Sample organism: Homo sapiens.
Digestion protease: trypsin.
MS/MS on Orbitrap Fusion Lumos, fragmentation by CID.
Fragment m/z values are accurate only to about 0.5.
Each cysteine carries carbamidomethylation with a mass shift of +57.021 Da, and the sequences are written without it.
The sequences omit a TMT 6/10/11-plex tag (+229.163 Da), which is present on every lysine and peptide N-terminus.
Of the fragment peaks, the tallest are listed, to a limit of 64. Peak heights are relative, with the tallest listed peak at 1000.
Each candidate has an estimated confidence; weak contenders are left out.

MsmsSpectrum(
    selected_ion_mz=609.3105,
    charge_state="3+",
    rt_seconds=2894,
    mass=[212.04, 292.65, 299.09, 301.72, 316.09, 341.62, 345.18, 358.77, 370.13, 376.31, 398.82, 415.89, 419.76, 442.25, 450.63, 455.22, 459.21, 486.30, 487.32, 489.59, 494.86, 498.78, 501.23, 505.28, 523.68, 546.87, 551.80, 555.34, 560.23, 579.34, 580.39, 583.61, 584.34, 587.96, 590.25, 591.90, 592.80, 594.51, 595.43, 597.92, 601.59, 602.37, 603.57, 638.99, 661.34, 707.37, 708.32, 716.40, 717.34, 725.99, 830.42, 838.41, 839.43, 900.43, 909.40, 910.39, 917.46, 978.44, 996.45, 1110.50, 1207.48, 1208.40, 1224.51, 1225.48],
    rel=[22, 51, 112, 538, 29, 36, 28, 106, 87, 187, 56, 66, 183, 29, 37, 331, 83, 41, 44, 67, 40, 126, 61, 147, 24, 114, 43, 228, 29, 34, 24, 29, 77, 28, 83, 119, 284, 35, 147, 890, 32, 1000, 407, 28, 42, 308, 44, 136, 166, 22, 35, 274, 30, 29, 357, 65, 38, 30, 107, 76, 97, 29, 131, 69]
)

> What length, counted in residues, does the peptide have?
Peptide length = 12 residues.

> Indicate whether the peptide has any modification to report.
No reportable modification.

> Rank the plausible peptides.
DFSQMASNNPEK
Match confidence: firm

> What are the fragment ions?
[(602.37, "y3"), (301.72, "y3(2+)"), (909.40, "b6"), (455.22, "b6(2+)"), (707.37, "b4"), (838.41, "b5"), (376.31, "y1"), (419.76, "b5(2+)"), (505.28, "y2"), (716.40, "y4"), (1224.51, "b9"), (498.78, "b7(2+)"), (546.87, "b8-H2O(2+)"), (996.45, "b7"), (358.77, "y4(2+)"), (1207.48, "b9-NH3"), (459.21, "y6(2+)"), (584.34, "y3-H2O"), (1110.50, "b8"), (1225.48, "b9+i"), (415.89, "y5(2+)"), (910.39, "b6+i"), (487.32, "y2-H2O"), (708.32, "b4+i"), (661.34, "b10(2+)"), (494.86, "y7(2+)"), (917.46, "y6"), (830.42, "y5"), (579.34, "b3"), (839.43, "b5+i"), (978.44, "b7-H2O"), (900.43, "y6-NH3"), (1208.40, "b9-NH3+i"), (560.23, "y8(2+)"), (345.18, "b1"), (725.99, "b11(2+)")]

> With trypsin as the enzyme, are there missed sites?
No site was missed.

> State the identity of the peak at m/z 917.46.
m/z 917.46, ion y6, the last 6 residues (SNNPEK), charge 1+.

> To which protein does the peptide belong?
Arf-GAP with coiled-coil, ANK repeat and PH domain-containing protein 2 (ACAP2, Q15057), residues 756 to 767.

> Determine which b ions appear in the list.
b1, b3, b4, b5, b6, b7, b8, b9, b10 and b11.